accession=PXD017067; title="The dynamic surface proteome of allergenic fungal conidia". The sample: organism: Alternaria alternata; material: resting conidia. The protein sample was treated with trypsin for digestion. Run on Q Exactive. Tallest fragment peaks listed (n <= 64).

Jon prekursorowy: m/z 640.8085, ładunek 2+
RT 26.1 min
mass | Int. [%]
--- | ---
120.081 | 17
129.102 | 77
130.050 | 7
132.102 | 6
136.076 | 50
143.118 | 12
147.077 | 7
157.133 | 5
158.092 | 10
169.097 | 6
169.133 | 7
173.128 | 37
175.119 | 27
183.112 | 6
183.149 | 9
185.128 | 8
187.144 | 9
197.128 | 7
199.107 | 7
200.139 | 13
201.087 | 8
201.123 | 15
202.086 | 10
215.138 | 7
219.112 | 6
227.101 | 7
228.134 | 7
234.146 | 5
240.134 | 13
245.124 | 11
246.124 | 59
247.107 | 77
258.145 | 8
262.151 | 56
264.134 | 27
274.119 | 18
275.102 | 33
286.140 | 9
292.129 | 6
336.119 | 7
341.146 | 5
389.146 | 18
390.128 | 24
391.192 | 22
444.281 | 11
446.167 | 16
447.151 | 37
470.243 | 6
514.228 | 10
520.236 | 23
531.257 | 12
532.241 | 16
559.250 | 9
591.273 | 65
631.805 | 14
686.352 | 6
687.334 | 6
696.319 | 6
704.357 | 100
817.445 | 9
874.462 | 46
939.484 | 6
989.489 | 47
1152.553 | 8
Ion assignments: y1+ +R at 175.119, y2+ +S at 262.151, y3+ +E at 391.192, y4+ +E at 520.236, y5+ +A at 591.273, y6+ +L at 704.357, y7+ +I at 817.445, y8+ +G at 874.462, y9+ +D at 989.489, y10+ +Y at 1152.553, b2+ +QY at 292.129, y1-NH3+ at 158.092, y2-NH3+ at 245.124, y6-H2O+ at 686.352, y6-NH3+ at 687.334, b2-H2O+ at 274.119, b2-NH3+ at 275.102, b3-H2O+ at 389.146, b3-NH3+ at 390.128, b4-H2O+ at 446.167, b4-NH3+ at 447.151, b5-H2O+ at 559.250, a2+ at 264.134, prec-H2O++ at 631.805, int. LA-CO at 157.133, int. LA at 185.128, int. AE at 201.087, int. DGI at 286.140, int. YDG at 336.119, imm(Y) at 136.076
Match: QYDGILAEESR
Confidence: confident, 99%
Elemental formula: C54H85N15O21; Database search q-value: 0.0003; From protein: Septin (AA0117_g6358, A0A177DB32); Protein positions: 108-118